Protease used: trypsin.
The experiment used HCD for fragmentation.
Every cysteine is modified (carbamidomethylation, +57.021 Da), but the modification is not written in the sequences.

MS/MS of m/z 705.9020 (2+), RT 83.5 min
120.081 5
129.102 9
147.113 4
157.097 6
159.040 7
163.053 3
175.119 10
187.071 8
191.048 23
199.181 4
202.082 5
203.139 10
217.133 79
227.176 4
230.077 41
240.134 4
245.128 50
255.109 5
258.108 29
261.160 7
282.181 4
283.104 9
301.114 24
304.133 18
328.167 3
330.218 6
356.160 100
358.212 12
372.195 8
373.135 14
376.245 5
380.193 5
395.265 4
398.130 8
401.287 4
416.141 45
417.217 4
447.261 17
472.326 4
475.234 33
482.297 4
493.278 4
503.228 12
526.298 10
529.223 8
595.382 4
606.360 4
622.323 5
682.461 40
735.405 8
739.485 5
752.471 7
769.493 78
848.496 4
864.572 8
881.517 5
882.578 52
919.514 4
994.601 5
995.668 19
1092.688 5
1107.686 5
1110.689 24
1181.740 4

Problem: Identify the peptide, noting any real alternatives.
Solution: [Carbamyl]-DAADLLSPLALLR
Reliability: firm
Close rivals: none

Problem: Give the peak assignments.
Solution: 159.040: b(1), 175.119: y(1), 187.071: internal AD, 199.181: internal LL-CO, 202.082: a(2), 227.176: internal LL, 230.077: b(2), 258.108: internal AAD, 282.181: internal PLA, 283.104: b(3)-H2O, 301.114: b(3), 376.245: y(7)-H2O++, 395.265: internal PLAL, 398.130: b(4)-H2O, 401.287: y(3), 416.141: b(4), 472.326: y(4), 529.223: b(5), 682.461: y(6), 752.471: y(7)-NH3, 769.493: y(7), 864.572: y(8)-H2O, 882.578: y(8), 995.668: y(9), 1110.689: y(10)

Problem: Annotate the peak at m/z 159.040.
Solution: That's b(1) at m/z 159.040, in other words the first residue (D), charge 1+.

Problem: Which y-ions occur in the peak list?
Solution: y1, y3, y4, y6, y7, y8, y9 and y10.